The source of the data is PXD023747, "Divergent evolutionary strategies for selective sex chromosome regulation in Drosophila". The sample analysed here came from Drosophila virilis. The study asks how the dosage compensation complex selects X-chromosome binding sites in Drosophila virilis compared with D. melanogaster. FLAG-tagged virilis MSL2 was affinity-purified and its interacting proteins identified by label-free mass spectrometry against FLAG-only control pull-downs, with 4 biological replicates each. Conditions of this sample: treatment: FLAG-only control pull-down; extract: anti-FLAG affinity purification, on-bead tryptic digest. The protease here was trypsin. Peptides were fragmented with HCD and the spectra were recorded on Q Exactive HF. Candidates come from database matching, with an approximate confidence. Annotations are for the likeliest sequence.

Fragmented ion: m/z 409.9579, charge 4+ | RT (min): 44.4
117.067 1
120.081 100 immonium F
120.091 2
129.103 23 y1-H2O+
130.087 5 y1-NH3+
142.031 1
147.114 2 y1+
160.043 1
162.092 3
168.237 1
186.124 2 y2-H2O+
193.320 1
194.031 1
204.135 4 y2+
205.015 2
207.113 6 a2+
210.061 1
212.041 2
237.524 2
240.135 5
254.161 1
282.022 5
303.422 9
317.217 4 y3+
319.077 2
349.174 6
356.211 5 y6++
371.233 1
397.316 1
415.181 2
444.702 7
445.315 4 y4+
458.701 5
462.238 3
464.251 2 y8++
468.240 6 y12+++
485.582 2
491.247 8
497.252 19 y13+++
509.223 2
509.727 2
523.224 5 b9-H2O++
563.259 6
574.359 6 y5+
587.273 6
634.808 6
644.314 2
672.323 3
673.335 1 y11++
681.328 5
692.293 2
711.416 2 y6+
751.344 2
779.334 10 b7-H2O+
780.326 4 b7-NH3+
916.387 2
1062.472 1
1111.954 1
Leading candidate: FSGFRDSEHEKLGK
Certainty: 99%
PTMs: none; Formula: C72H109N21O23; Error: +1.2 ppm; Share of listed intensity explained: 64%; Protein: FACT complex subunit SSRP1 (Dvir\GJ21774, B4LM83); Location: 74-87; Observed mass: 1635.802 Da